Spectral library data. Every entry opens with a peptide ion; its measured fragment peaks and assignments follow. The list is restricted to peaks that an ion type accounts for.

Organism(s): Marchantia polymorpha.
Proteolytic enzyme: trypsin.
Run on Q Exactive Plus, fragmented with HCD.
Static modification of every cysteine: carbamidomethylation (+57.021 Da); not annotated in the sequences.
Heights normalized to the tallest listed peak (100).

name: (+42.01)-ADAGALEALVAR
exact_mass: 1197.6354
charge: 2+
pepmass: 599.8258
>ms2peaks
* 899.527	79 <y(9)>
* 842.505	32 <y(8)>
* 771.471	76 <y(7)>
* 741.338	6 <b(8)>
* 670.303	8 <b(7)>
* 658.386	76 <y(6)>
* 590.813	5 <precursor-H2O++>
* 541.261	8 <b(6)>
* 529.344	35 <y(5)>
* 458.307	18 <y(4)>
* 428.176	53 <b(5)>
* 357.139	100 <b(4)>
* 345.223	21 <y(3)>
* 339.127	9 <b(4)-H2O>
* 315.131	6 <int(DAGA)>
* 300.118	50 <b(3)>
* 272.123	18 <a(3)>
* 246.156	18 <y(2)>
* 244.092	11 <int(DAG)>
* 243.132	5 <int(LE)>
* 229.081	47 <b(2)>
* 215.140	4 <int(LE-CO)>
* 200.102	4 <int(AGA)>
* 187.071	6 <int(DA)>
* 185.128	5 <int(AL)>
* 175.119	19 <y(1)>
* 159.076	9 <int(DA-CO)>
* 157.133	6 <int(AL-CO)>
* 114.055	17 <b(1)>
Assignment confidence: high

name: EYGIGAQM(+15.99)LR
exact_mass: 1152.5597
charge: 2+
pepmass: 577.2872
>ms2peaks
* 861.460	30 <y(8)>
* 804.433	6 <y(7)>
* 797.461	28 <y(8)-CH4SO>
* 691.354	100 <y(6)>
* 634.333	13 <y(5)>
* 627.356	71 <y(6)-CH4SO>
* 570.333	7 <y(5)-CH4SO>
* 568.773	5 <precursor-NH3++>
* 563.295	16 <y(4)>
* 502.226	5 <b(5)-H2O>
* 499.301	10 <y(4)-CH4SO>
* 445.209	4 <b(4)-H2O>
* 435.234	7 <y(3)>
* 402.721	5 <y(7)++>
* 350.134	20 <b(3)>
* 332.125	9 <b(3)-H2O>
* 293.114	8 <b(2)>
* 288.201	6 <y(2)>
* 275.102	41 <b(2)-H2O>
* 265.118	52 <a(2)>
* 175.119	23 <y(1)>
* 171.112	7 <int(GI)>
* 143.118	36 <int(GI-CO)>
* 136.075	35 <imm(Y)>
* 104.053	5 <imm(M)>
* 102.055	8 <a(1)>
* 101.071	5 <imm(Q)>
Assignment confidence: high

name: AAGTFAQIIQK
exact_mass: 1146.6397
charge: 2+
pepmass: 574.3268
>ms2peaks
* 1005.569	53 <y(9)>
* 988.545	13 <y(9)-NH3>
* 948.540	13 <y(8)>
* 847.500	80 <y(7)>
* 700.434	100 <y(6)>
* 629.396	30 <y(5)>
* 501.337	29 <y(4)>
* 494.286	26 <y(9)-H2O++>
* 460.254	20 <int(FAQI)>
* 430.208	19 <b(5)-H2O>
* 388.254	47 <y(3)>
* 347.170	15 <int(FAQ)>
* 313.187	23 <int(AQI)>
* 301.149	20 <b(4)>
* 283.139	30 <b(4)-H2O>
* 275.171	39 <y(2)>
* 258.145	31 <y(2)-NH3>
* 257.160	16 <y(2)-H2O>
* 242.149	19 <int(QI)>
* 227.176	25 <int(II)>
* 219.112	13 <int(FA)>
* 200.102	35 <b(3)>
* 199.180	49 <int(II-CO)>
* 159.076	58 <int(GT)>
* 147.112	63 <y(1)>
* 143.081	81 <b(2)>
* 131.081	56 <int(GT-CO)>
* 130.086	30 <y(1)-NH3>
* 129.102	45 <y(1)-H2O>
* 120.081	86 <imm(F)>
* 115.087	97 <a(2)>
* 101.071	24 <imm(Q)>
Assignment confidence: high